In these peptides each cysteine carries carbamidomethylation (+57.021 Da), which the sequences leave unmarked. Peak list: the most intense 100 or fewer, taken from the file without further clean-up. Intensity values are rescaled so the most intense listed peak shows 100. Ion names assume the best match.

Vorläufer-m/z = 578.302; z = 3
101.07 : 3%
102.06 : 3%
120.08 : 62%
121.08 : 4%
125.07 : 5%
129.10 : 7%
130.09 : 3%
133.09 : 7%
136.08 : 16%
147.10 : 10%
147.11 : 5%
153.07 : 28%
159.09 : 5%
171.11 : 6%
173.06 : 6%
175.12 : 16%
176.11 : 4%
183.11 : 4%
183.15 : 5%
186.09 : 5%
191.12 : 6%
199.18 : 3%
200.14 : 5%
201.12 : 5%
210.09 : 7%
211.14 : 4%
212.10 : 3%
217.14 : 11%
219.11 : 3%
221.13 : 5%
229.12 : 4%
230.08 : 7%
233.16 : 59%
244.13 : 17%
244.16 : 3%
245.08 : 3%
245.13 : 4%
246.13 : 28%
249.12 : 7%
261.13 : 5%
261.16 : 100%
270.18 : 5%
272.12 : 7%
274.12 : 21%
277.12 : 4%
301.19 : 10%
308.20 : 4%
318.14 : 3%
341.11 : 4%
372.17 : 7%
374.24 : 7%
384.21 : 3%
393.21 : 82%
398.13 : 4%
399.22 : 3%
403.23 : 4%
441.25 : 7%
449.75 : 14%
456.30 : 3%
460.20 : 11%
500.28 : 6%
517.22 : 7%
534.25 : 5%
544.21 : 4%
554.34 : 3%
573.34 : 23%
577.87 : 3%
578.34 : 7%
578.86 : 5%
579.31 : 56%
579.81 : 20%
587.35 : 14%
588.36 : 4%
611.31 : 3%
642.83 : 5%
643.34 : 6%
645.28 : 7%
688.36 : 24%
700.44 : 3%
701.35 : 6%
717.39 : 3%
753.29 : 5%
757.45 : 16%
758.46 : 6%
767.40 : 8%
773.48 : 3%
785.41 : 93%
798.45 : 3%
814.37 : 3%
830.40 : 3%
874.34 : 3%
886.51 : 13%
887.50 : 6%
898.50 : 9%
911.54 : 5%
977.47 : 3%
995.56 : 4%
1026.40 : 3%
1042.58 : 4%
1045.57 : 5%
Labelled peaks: 147.11 y1 +K, 403.23 y4 +NAA, 500.28 y5 +P, 701.35 y7 +NS, 830.40 y8 +E, 977.47 y9 +F, 642.83 y12²⁺ +PPL, 249.12 b2 +FT, 643.34 b6, 129.10 y1-H2O, 130.09 y1-NH3, 200.14 y2-H2O, 201.12 y2-NH3, 318.14 b3-H2O, 221.13 a2, 102.06 immonium E, 120.08 immonium F, 121.08 immonium F isotope
Best candidate: FTSLPPLFENSPNAAK
Confidence: 90%
Other contenders: nothing close
Modified residues: none | Monoisotopic mass: 1731.8832 Da | Intensity explained: 13% | Neutral mass: 1731.884 Da

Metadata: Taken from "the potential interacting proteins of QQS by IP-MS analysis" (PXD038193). Taxonomy: Arabidopsis thaliana. The sample: material: anthers; time: flower stage 12-15; genotype: wild type; extract: anti-FLAG immunoprecipitation. enzyme=trypsin. The peptide ions were fragmented by HCD; the mass spectrometer was LTQ.